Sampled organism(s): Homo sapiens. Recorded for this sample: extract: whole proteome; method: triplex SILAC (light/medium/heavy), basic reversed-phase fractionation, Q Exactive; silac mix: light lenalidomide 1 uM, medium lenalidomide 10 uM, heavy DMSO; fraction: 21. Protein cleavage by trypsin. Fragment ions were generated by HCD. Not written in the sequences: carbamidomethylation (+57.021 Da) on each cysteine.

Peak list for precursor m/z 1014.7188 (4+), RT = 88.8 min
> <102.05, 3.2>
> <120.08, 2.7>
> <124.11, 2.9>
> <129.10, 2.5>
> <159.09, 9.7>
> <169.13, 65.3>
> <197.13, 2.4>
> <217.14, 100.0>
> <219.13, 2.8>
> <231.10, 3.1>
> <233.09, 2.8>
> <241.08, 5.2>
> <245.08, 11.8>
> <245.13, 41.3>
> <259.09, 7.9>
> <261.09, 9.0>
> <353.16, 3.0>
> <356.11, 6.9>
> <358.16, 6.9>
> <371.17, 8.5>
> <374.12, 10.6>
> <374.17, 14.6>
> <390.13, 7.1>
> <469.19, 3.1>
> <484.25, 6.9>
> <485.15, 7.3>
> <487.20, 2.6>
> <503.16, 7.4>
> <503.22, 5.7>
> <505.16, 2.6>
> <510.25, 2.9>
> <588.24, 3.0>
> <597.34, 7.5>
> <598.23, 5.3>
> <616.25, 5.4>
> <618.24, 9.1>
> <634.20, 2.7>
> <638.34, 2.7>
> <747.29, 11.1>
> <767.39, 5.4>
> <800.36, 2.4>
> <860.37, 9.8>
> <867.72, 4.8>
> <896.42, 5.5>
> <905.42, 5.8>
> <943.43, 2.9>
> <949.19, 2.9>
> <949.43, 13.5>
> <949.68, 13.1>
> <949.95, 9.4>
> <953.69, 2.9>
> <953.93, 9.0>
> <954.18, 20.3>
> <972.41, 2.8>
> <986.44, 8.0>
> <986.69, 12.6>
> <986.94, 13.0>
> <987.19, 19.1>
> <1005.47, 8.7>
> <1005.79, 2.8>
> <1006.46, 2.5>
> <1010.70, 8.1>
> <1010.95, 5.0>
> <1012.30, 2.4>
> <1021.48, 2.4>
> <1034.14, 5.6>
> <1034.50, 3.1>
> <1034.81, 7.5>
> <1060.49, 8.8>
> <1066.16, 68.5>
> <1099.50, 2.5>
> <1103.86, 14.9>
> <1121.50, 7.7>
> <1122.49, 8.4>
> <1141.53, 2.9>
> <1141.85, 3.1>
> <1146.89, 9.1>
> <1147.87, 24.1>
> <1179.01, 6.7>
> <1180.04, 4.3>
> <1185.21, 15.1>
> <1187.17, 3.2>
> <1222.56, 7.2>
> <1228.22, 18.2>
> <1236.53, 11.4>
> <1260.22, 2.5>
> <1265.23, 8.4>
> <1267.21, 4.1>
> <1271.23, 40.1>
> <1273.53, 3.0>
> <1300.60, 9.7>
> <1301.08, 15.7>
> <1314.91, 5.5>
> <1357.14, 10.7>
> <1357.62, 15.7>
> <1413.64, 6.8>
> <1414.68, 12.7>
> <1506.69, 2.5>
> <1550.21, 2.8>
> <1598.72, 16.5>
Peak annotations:
- 102.05: E immonium
- 120.08: F immonium
- 159.09: W immonium
- 217.14: a_2
- 231.10: internal EE-28
- 233.09: internal ME-28
- 241.08: internal EE-18
- 245.08: internal ED
- 245.13: b_2
- 259.09: internal EE
- 261.09: internal ME
- 353.16: internal PSW-18
- 356.11: internal EED-18
- 358.16: internal DEL
- 371.17: internal PSW
- 374.12: internal EED
- 374.17: b_3
- 390.13: internal MEE
- 484.25: internal LPSW
- 503.16: internal EEDE
- 503.22: b_4
- 510.25: y_4
- 597.34: internal PSWII
- 618.24: b_5
- 638.34: y_5
- 747.29: b_6
- 767.39: y_6
- 860.37: b_7
- 896.42: y_7
- 943.43: b_16^2
- 986.44: y_32^4
- 986.69: y_32^4 M+1
- 986.94: y_32^4 M+2
- 987.19: y_32^4 M+3
- 1021.48: y_16^2
- 1066.16: y_26^3
- 1103.86: y_27^3
- 1121.50: y_18^2
- 1146.89: y_28^3
- 1179.01: y_19^2
- 1185.21: y_29^3
- 1228.22: y_30^3
- 1236.53: y_20^2
- 1271.23: y_31^3
- 1300.60: y_21^2
- 1314.91: y_32^3
- 1357.14: y_22^2
- 1413.64: y_23^2
- 1506.69: y_24^2
- 1550.21: y_25^2
- 1598.72: y_26^2
Putative peptide: LMEEDELPSWIIKDDAEVERLTCEEEEEKMFGR
Probability correct: 99%
Chemical formula: C173H271N43O63S3 | Error: -0.6 ppm | From protein: SWI/SNF-related matrix-associated actin-dependent regulator of chromatin subfamily A member 4 (SMARCA4, P51532) | Protein positions: 1337-1369 | Measured neutral mass: 4054.846 Da